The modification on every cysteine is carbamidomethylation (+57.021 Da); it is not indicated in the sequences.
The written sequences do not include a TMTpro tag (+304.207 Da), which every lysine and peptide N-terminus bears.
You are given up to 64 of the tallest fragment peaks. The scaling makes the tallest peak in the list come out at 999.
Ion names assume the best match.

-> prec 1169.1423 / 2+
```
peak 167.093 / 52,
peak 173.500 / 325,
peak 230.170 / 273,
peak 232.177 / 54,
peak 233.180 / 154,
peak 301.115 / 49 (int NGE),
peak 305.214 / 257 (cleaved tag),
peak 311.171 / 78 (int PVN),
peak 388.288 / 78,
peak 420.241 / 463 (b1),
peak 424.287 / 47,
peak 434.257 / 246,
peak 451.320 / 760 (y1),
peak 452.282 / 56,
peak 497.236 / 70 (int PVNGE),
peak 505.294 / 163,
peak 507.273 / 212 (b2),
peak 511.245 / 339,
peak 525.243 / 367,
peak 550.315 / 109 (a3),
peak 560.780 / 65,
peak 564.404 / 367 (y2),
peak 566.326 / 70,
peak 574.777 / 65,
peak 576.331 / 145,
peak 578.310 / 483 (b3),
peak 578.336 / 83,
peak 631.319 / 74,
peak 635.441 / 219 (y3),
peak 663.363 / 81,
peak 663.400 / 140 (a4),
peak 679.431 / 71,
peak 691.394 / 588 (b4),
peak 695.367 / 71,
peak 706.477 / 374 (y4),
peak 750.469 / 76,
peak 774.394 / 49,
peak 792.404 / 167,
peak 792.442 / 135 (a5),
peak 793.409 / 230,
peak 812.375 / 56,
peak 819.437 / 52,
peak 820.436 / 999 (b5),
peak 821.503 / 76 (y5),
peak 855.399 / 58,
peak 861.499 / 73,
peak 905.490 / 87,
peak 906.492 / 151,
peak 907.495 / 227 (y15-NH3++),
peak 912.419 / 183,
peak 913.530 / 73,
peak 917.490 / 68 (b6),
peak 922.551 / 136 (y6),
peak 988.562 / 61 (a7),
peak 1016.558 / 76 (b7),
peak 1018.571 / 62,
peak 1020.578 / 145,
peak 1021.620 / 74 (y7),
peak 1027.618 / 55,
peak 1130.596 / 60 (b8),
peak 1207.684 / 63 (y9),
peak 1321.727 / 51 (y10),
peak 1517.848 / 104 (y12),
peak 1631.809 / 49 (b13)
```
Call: DSALEPVNGEVTDAALK
ID confidence: confident
Monoisotopic mass: 2336.2721 Da
Explained intensity: 59%
Backbone bonds with an ion: 15 of 16
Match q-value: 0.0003
From protein: Family with sequence similarity 169, member A (Fam169a, A0A8I6G2A6)
Location: 422-438
Order taken from the database: G9-E10

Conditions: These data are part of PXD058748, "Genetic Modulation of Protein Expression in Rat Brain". The sample was taken from Rattus norvegicus. Recorded for this sample: material: whole brain. Protein cleavage by trypsin. MS/MS on Orbitrap Fusion, fragmentation by HCD.